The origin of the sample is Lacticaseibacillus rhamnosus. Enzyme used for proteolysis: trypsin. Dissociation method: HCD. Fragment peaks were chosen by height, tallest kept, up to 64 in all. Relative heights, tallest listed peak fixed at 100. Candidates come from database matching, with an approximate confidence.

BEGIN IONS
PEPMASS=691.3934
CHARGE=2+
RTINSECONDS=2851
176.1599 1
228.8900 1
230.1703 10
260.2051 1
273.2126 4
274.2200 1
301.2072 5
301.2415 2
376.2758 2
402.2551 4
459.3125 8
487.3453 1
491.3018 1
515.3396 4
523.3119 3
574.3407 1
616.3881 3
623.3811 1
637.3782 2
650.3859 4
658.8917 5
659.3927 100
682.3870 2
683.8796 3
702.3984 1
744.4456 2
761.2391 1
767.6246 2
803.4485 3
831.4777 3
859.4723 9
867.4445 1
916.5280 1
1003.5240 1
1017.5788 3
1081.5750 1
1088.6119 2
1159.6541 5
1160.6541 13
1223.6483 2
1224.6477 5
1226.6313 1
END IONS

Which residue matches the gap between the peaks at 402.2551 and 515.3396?
The spacing of 113.0845 matches leucine or isoleucine (L/I), whose residue mass is 113.0841.

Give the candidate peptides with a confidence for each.
[TMT6plex]-ATLTQDM[Oxidation]K[TMT6plex], probability 99%

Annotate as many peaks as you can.
659.3927 -> precursor-CH4SO 2+, 230.1703 -> cleaved tag, 859.4723 -> b6, 459.3125 -> y2-CH4SO, 301.2072 -> b1, 402.2551 -> b2, 515.3396 -> b3, 273.2126 -> a1, 803.4485 -> y5-CH4SO, 523.3119 -> y2, 831.4777 -> a6, 1017.5788 -> y7-CH4SO, 616.3881 -> b4, 376.2758 -> y1, 682.3870 -> precursor-H2O 2+, 744.4456 -> b5, 574.3407 -> y3-CH4SO, 916.5280 -> y6-CH4SO, 867.4445 -> y5, 1081.5750 -> y7, 702.3984 -> y4-CH4SO, 487.3453 -> a3

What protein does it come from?
Pyridoxamine 5'-phosphate oxidase family protein (BWR10_01100, A0A2A5L5E7), residues 2 to 9; it is shared, with other genes numbering 1.

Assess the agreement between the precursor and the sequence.
A theoretical m/z of 691.3917 puts the error at +2.5 ppm.